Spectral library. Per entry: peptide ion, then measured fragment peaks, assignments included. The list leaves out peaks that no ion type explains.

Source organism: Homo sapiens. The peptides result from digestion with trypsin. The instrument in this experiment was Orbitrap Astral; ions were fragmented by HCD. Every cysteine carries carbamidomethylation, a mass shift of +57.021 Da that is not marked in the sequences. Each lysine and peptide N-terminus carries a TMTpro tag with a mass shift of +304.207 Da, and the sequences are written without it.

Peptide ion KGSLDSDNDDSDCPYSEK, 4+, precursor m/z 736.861
136.075; 34 "imm(Y)"
230.077; 13 "int. DN"
233.127; 49 "int. PY-CO"
261.122; 22 "int. PY"
451.318; 74 "y1"
464.258; 67 "y5^2+"
497.827; 27 "b4^2+"
555.351; 26 "b5^2+"
580.366; 45 "y2"
598.856; 31 "b6^2+"
656.369; 44 "b7^2+"
667.393; 100 "y3"
713.390; 20 "b8^2+"
828.419; 41 "b10^2+"
830.455; 14 "y4"
927.509; 28 "y5"
929.444; 58 "b12^2+"
1000.460; 22 "b13-H2O^2+"
1009.478; 61 "b13^2+"
Confidence in the match: 0.99